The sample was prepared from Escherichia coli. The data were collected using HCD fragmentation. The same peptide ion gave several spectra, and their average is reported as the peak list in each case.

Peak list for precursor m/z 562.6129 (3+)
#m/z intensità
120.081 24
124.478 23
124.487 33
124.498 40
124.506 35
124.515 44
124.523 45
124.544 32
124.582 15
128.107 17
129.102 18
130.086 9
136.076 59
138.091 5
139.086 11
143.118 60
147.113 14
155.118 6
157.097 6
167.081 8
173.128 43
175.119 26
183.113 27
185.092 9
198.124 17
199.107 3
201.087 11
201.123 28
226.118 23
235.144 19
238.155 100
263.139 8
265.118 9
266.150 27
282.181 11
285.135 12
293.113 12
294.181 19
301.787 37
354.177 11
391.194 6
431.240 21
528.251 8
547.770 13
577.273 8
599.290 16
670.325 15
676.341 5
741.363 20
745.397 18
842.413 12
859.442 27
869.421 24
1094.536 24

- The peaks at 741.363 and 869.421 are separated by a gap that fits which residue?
  The step is 128.058; glutamine (Q) has residue mass 128.059 and matches it.

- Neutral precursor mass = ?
  1684.817 Da, found by subtracting 1.00728 from the m/z and multiplying the difference by 3.

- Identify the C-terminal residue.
  Arginine (R)

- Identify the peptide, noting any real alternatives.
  {"VTVYEPQQAAAHSER": "99%"}

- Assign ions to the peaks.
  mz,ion
136.08,immonium Y
173.13,a2
175.12,y1
183.11,b2-H2O
201.12,b2
282.18,b3-H2O
354.18,PQQ internal
391.19,y3
528.25,y4
547.77,y10^2+
599.29,y5
670.33,y6
741.36,y7
869.42,y8
1094.54,y10

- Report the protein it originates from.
  Probable diguanylate cyclase DgcE (dgcE, P38097), residues 840 to 854.

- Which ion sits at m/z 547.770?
  Peak m/z 547.770 -> y10^2+: the last 10 residues (PQQAAAHSER), charge 2+.

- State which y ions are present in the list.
  y1, y3, y4, y5, y6, y7, y8 and y10.

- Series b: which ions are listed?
  b2.